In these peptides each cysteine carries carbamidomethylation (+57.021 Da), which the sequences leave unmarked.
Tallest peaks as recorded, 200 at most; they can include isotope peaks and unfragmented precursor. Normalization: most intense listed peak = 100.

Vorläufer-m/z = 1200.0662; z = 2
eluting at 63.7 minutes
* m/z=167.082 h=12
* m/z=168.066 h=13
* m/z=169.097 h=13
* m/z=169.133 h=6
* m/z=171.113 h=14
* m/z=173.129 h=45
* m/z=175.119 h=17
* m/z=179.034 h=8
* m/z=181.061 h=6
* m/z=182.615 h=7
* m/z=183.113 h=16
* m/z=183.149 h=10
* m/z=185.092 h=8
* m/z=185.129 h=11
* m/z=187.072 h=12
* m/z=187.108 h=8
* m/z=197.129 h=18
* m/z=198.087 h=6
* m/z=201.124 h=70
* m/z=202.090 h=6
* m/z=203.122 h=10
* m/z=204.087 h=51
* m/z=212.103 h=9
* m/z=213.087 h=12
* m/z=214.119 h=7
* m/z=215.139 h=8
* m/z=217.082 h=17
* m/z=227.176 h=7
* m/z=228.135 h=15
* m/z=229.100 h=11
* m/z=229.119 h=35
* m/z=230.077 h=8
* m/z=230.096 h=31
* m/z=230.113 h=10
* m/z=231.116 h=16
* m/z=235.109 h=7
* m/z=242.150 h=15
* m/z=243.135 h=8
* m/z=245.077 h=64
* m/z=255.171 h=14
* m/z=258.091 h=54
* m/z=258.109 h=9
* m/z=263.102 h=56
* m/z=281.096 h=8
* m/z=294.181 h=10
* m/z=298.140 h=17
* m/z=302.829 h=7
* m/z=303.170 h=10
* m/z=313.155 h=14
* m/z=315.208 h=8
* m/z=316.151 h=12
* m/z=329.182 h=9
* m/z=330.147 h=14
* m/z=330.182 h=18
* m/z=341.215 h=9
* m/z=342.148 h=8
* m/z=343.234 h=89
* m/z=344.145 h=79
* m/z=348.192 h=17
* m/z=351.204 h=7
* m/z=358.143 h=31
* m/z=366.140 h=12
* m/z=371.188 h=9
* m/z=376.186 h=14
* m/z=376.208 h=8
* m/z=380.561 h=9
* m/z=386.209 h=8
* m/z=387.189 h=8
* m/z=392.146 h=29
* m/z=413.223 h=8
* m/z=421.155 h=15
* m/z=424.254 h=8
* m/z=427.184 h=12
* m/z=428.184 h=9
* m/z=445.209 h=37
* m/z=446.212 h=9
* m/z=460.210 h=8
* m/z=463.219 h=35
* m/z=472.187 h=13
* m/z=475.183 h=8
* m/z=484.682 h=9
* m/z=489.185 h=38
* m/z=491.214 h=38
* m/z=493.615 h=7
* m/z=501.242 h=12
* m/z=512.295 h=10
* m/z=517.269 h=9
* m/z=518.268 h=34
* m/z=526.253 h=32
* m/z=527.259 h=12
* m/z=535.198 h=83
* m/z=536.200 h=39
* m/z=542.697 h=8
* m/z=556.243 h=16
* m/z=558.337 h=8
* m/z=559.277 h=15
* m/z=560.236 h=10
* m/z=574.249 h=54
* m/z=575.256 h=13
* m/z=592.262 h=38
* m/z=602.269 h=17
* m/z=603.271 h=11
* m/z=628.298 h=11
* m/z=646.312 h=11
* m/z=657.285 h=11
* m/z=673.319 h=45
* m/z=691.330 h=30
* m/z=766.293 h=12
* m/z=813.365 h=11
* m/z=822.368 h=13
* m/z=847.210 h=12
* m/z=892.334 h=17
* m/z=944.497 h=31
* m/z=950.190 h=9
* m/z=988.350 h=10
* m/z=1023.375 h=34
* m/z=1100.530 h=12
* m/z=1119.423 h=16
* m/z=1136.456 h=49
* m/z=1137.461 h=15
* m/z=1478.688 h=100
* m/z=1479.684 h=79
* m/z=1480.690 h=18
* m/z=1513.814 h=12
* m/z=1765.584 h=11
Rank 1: SLFDEVMVPCYNPMEMIPVK (confidence 90%)
Modified residues: only the fixed ones
Precursor mass error: +4.1 ppm
Bond coverage: 9 of 19
Protein: Acetylornithine aminotransferase (argD, A0A289GDW2)
Residues: 10-29
Species: Vibrio anguillarum
Observed mass: 2398.118 Da
Assigned peaks:
1478.688,y12
343.234,y3
535.198,internal PCYN
344.145,internal DEV
1479.684,y12 isotope
201.124,b2
574.249,b5-H2O
673.319,b6-H2O
173.129,a2
536.200,internal PCYN isotope
592.262,b5
489.185,internal PMEM
491.214,internal FDEV
445.209,b4-H2O
463.219,b4
358.143,internal PME
944.497,y8
691.330,b6
392.146,internal FDE
330.182,b3-H2O
1480.690,y12 2nd isotope
348.192,b3
602.269,internal PMEMI
183.113,b2-H2O
421.155,internal PCY
376.186,internal LFD
472.187,internal NPME
575.256,b5-H2O isotope
822.368,b7
603.271,internal PMEMI isotope
446.212,b4-H2O isotope
475.183,internal DEVM

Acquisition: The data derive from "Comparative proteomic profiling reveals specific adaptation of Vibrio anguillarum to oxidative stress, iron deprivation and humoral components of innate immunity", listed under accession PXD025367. In terms of species, the sample is from Vibrio anguillarum. Cultures in LB with 2% salt (LBs20) at 25°C harvested at several OD600 values or grown in M9va with salmon serum; pellet and secretome separated, bead homogenization, TCA precipitation, trypsin digestion, nanoLC-MS/MS on Ultimate 3000 with Q Exactive. Enzymatic digestion was performed using trypsin. The mass spectrometer used was Q Exactive, with HCD as the fragmentation method.